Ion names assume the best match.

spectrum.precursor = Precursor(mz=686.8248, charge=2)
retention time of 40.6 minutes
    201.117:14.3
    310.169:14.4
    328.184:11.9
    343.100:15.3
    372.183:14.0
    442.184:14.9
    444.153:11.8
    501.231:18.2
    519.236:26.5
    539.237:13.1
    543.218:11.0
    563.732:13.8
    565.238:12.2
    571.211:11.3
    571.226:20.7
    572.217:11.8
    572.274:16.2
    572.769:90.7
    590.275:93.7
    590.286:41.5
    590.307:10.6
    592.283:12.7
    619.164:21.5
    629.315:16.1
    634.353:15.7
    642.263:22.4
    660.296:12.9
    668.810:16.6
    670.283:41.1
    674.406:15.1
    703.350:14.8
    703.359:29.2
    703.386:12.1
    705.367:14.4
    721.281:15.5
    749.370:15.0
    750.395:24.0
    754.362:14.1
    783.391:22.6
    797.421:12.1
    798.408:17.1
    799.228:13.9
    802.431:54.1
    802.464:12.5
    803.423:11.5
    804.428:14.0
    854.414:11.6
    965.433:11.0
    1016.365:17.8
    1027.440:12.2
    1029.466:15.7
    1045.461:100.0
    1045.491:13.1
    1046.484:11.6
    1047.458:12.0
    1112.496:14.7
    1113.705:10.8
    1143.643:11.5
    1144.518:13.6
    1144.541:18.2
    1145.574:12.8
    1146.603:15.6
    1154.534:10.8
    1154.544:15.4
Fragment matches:
- 328.184: b3
- 372.183: y3-H2O
- 501.231: y4-H2O
- 519.236: y4
- 543.218: a4
- 571.211: b4
- 572.274: y5-H2O
- 572.769: y9++
- 590.275: y5
- 629.315: y10++
- 670.283: b5
- 703.359: y6
- 802.431: y7
- 854.414: b7
- 965.433: b8-H2O
- 1027.440: y8-H2O
- 1045.461: y8
- 1112.496: b9
- 1144.518: y9
Likeliest peptide: DLVY[+79.9663]VLAEENK, 99%
Modifications: phosphorylation on Y4
Formula: C58H94N13O23P
Calculated monoisotopic mass: 1371.6323 Da
Intensity explained: 46%
Bond coverage: 8 of 10
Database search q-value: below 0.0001
Species: Homo sapiens
Precursor neutral mass: 1371.635 Da
Residues the ladder does not order: N10-K11

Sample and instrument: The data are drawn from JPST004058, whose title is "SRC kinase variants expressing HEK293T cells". The sample is from Homo sapiens. Sample conditions: strain: HEK293T; material: cell lysate; extract: TiO2 phosphopeptide enrichment. Enzymatic digestion was performed using trypsin.